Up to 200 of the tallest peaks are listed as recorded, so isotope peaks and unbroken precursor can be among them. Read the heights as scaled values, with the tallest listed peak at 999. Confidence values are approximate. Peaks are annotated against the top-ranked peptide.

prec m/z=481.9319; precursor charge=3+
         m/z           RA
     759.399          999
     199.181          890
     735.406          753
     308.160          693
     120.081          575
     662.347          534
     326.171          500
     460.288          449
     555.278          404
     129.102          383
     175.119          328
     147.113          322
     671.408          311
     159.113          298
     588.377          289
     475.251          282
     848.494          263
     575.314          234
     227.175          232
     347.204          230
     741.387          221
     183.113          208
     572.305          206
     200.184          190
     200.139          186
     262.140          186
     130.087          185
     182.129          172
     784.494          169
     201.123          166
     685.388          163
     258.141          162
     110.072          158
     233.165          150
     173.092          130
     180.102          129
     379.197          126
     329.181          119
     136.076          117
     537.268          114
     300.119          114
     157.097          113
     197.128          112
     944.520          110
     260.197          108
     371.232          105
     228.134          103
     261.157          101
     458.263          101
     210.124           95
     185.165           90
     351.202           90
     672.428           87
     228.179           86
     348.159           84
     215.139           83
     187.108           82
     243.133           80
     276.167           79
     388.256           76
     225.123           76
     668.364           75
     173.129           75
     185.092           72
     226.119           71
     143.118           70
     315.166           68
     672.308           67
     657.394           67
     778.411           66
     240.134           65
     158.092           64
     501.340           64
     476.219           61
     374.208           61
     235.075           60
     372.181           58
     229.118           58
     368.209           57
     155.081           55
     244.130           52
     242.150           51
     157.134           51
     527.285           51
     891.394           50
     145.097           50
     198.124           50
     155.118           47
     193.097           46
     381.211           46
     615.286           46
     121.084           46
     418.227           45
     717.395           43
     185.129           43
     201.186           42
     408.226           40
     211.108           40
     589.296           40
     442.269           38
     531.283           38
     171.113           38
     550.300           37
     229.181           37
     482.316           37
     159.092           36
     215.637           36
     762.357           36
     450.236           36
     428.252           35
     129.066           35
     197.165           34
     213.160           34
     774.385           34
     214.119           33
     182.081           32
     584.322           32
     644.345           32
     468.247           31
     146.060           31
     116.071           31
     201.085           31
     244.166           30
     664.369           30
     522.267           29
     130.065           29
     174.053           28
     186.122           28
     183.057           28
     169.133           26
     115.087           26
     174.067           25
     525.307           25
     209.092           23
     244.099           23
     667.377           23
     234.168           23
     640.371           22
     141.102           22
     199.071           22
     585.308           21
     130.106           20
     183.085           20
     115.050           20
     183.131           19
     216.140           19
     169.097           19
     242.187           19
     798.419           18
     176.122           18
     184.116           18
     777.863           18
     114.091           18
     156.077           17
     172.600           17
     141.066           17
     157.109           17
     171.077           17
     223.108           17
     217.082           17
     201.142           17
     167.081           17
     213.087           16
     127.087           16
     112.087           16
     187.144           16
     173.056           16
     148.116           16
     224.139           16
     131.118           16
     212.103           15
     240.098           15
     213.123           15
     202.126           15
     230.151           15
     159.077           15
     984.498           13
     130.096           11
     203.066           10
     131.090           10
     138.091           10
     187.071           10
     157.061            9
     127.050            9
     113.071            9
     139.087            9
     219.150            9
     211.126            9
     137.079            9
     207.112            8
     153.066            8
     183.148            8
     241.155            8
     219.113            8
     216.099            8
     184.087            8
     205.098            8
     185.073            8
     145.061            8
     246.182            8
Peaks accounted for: 759.399 -> y_7, 662.347 -> y_6, 460.288 -> y_4, 555.278 -> b_5-NH3, 175.119 -> y_1, 575.314 -> y_5, 347.204 -> y_3, 741.387 -> y_7-H2O, 572.305 -> b_5, 685.388 -> b_6, 173.092 -> b_3++, 300.119 -> PSD internal, 458.263 -> b_4, 276.167 -> y_2, 668.364 -> b_6-NH3, 315.166 -> SLN internal, 657.394 -> a_6, 240.134 -> b_2-H2O, 158.092 -> y_1-NH3, 428.252 -> SLNL internal, 667.377 -> b_6-H2O, 585.308 -> y_11-NH3++, 176.122 -> y_1 13C, 157.109 -> y_1-H2O, 112.087 -> immonium R-NH3, 230.151 -> a_2, 984.498 -> b_9
Likeliest peptide: KESLNLPSDLATR - 0.99
Modified residues: none; Molecular formula: C61H106N18O22; Precursor error: +0.7 ppm; Bonds covered: 10 of 12; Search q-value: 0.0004; Source protein: Replication factor C subunit 3 (LOC118276101, A0A2H1VET7); Species: Spodoptera frugiperda; Neutral mass: 1442.774 Da; Residues the ladder does not order: K1-S3

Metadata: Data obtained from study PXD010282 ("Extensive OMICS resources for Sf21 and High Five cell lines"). The study covers Spodoptera frugiperda and Trichoplusia ni. Conditions of this sample: strain: Sf21; material: cells; extract: tryptic peptides, high pH reversed-phase prefractionated; method: MaxQuant Andromeda peak list, HCD FTMS. The digest was prepared with trypsin. Charge deconvolution was applied to those fragments whose charge was readable.